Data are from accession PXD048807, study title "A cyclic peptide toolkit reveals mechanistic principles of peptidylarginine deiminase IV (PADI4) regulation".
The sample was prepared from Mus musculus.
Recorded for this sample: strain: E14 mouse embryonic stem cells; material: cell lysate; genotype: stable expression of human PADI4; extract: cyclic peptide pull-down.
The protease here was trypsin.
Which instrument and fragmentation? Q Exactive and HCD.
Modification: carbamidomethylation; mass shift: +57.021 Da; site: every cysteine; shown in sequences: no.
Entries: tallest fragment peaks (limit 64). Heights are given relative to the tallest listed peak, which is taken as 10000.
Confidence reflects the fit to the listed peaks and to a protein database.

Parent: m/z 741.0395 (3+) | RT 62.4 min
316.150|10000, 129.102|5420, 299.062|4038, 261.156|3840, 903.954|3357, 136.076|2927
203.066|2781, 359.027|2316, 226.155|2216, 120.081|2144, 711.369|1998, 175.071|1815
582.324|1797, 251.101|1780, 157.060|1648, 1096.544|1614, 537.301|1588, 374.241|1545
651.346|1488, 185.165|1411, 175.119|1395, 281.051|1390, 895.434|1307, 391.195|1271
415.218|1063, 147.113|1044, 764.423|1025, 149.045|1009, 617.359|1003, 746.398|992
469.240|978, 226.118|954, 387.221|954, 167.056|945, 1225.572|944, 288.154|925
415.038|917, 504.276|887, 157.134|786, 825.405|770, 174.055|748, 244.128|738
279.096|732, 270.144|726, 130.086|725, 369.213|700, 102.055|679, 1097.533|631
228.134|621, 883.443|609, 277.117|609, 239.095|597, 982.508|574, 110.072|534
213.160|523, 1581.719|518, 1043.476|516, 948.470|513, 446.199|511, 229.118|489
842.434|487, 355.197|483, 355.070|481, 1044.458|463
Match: SDLVPKENLENW(+31.99)LNYLNK (fairly confident)
Formula: C99H153N25O33; Bonds covered: 13 of 17; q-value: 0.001; From protein: Guanine nucleotide-binding protein-like 3 (Gnl3, Q8CI11); Location: 178-195; Species: Mus musculus; Measured neutral mass: 2220.097 Da; Order not shown by the fragments: S1-D2, P5-N8
Identified fragments: Imm-E at 102.055 | y1-H2O at 129.102 | y1-NH3 at 130.086 | Imm-Y at 136.076 | y1 at 147.113 | a2 at 175.071 | LV-CO internal at 185.165 | b2 at 203.066 | LV internal at 213.160 | PK internal at 226.155 | NL internal at 228.134 | DL internal at 229.118 | y2-NH3 at 244.128 | y2 at 261.156 | a3 at 288.154 | b3 at 316.150 | PKE internal at 355.197 | y3 at 374.241 | a4 at 387.221 | LNY internal at 391.195 | b4 at 415.218 | PKEN internal at 469.240 | y4 at 537.301 | PKENL internal at 582.324 | y5 at 651.346 | PKENLE internal at 711.369 | y6 at 764.423 | b8 at 883.443 | y14-NH3++ at 895.434 | y14++ at 903.954 | y7 at 982.508 | y8 at 1096.544 | y9 at 1225.572